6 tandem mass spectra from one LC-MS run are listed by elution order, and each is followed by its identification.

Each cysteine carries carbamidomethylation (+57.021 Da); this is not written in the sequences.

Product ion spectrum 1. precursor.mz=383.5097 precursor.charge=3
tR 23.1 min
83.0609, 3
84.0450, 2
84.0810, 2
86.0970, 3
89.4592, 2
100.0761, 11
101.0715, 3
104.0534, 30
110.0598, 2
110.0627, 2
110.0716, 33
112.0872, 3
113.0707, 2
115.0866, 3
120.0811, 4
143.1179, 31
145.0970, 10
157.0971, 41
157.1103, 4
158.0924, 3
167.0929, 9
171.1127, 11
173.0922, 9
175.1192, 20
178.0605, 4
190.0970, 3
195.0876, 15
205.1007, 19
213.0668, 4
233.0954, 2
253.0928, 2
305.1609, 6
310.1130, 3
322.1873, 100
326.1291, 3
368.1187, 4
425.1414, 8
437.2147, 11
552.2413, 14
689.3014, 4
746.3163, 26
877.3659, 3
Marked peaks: 175.12 -> y1 +R | 322.19 -> y2 +F | 437.21 -> y3 +D | 552.24 -> y4 +D | 689.30 -> y5 +H | 746.32 -> y6 +G | 877.37 -> y7 +M | 171.11 -> b2 +VA | 157.11 -> y1-H2O | 158.09 -> y1-NH3 | 305.16 -> y2-NH3 | 143.12 -> a2 | 145.10 -> int(AT-CO) | 167.09 -> int(GH-CO) | 173.09 -> int(AT) | 195.09 -> int(GH) | 205.10 -> int(TM-CO) | 233.10 -> int(TM) | 253.09 -> int(HD) | 310.11 -> int(GHD) | 326.13 -> int(MGH) | 368.12 -> int(HDD) | 425.14 -> int(GHDD) | 104.05 -> immonium M | 110.07 -> immonium H | 112.09 -> immonium R-NH3 | 120.08 -> immonium F
Potential peptides:
1. VATMGHDDFR (high, 99%)
Modifications: none; Monoisotopic mass: 1147.5080 Da; Mass error: -0.7 ppm; Bonds covered: 8 of 9; Stretches of unproven order: V1-A2

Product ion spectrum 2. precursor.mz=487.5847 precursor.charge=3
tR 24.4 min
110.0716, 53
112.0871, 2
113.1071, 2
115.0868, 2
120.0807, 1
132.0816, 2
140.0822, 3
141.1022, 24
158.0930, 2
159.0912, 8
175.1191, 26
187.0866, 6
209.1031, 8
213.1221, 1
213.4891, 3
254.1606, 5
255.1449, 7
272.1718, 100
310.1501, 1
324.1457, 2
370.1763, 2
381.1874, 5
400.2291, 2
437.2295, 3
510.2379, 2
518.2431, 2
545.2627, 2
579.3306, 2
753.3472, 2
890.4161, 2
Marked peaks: 175.12 -> y1 +R | 272.17 -> y2 +P | 545.26 -> y5 +GTD | 437.23 -> b3 +LWH | 158.09 -> y1-NH3 | 254.16 -> y2-H2O | 255.14 -> y2-NH3 | 370.18 -> y3-NH3 | 209.10 -> int(HA) | 310.15 -> int(ATH) | 324.15 -> int(WH) | 381.19 -> int(HAAT) | 110.07 -> immonium H | 112.09 -> immonium R-NH3 | 159.09 -> immonium W
Potential peptides:
1. LWHAATHVGTDPR (fairly high, 90%)
Modifications: none; Monoisotopic mass: 1459.7320 Da; Mass error: +0.2 ppm; Bonds covered: 4 of 12; Stretches of unproven order: L1-H3, A4-V8, G9-D11

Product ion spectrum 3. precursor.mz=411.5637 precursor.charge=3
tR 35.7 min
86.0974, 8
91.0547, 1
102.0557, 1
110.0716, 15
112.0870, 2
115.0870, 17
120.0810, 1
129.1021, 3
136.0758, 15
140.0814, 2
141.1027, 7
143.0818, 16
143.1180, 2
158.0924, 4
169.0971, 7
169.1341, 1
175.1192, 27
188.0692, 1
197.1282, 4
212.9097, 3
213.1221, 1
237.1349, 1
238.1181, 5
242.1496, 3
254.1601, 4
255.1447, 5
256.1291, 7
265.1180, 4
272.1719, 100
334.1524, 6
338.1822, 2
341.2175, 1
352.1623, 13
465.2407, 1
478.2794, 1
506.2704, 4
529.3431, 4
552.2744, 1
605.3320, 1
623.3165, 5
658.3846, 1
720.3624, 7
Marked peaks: 175.12 -> y1 +R | 272.17 -> y2 +P | 143.08 -> b2 +AA | 242.15 -> b3 +V | 158.09 -> y1-NH3 | 254.16 -> y2-H2O | 255.14 -> y2-NH3 | 115.09 -> a2 | 141.10 -> int(PA-CO) | 169.10 -> int(PA) | 169.13 -> int(VP-CO) | 197.13 -> int(VP) | 237.13 -> int(HV) | 238.12 -> int(PAS-H2O) | 256.13 -> int(PAS) | 338.18 -> int(SIH) | 352.16 -> int(HVD) | 506.27 -> int(PASIH) | 86.10 -> immonium L/I | 110.07 -> immonium H | 112.09 -> immonium R-NH3
Potential peptides:
1. AAVPASIHVDPR (fairly high, 90%)
Modifications: none; Monoisotopic mass: 1231.6673 Da; Mass error: +1.6 ppm; Bonds covered: 4 of 11; Stretches of unproven order: P4-D10

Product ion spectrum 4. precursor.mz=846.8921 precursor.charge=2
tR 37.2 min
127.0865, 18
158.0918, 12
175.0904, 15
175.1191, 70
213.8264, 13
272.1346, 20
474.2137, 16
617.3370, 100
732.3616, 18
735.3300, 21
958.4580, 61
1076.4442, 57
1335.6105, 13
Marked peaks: 175.12 -> y1 +R | 617.34 -> y5 | 732.36 -> y6 +D | 958.46 -> y8 +PE | 474.21 -> b4 | 735.33 -> b6 +NF | 1076.44 -> b9 +PED | 158.09 -> y1-NH3 | 272.13 -> y2-NH3 | 175.09 -> a2
Potential peptides:
1. AMRDNFPEDNTINR (fairly high, 90%)
Modifications: none; Monoisotopic mass: 1691.7686 Da; Mass error: +0.6 ppm; Bonds covered: 5 of 13; Stretches of unproven order: A1-D4, N5-F6, P7-E8, N10-N13

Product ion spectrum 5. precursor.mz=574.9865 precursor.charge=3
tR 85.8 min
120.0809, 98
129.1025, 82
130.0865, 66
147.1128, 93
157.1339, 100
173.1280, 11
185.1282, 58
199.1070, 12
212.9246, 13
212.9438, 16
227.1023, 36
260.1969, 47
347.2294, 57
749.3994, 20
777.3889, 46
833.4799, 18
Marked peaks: 147.11 -> y1 +K | 260.20 -> y2 +L | 347.23 -> y3 +S | 833.48 -> y7 | 185.13 -> b2 +IA | 777.39 -> b7 | 129.10 -> y1-H2O | 130.09 -> y1-NH3 | 157.13 -> a2 | 749.40 -> a7 | 199.11 -> int(PE-CO) | 227.10 -> int(PE) | 120.08 -> immonium F
Potential peptides:
1. IAASDRYIPEFLSLK (fairly high, 90%)
Modifications: none; Monoisotopic mass: 1721.9352 Da; Mass error: +1.4 ppm; Bonds covered: 6 of 14; Stretches of unproven order: I1-A2, A3-Y7, P9-L12

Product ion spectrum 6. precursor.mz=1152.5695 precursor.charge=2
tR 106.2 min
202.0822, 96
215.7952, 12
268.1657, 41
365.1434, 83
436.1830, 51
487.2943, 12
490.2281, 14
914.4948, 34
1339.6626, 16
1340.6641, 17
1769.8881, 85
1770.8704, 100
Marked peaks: 487.29 -> y4 | 914.49 -> y8 | 1339.66 -> y11 +FYD | 1769.89 -> y15 | 202.08 -> b2 +SN | 365.14 -> b3 +Y | 436.18 -> b4 +A | 268.17 -> int(AVP) | 1340.66 -> y11 iso1
Potential peptides:
1. SNYAVPGLYFYDNDVVQIAR (fairly high, 90%)
Modifications: none; Monoisotopic mass: 2303.1222 Da; Mass error: +1.0 ppm; Bonds covered: 7 of 19; Stretches of unproven order: S1-N2, P6-Y9, F10-D12, N13-V16, Q17-R20

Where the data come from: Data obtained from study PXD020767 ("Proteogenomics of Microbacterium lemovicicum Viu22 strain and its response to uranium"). In terms of species, the sample is from Microbacterium sp. LEw-1055. Proteins were digested with trypsin. Acquisition instrument: Q Exactive HF.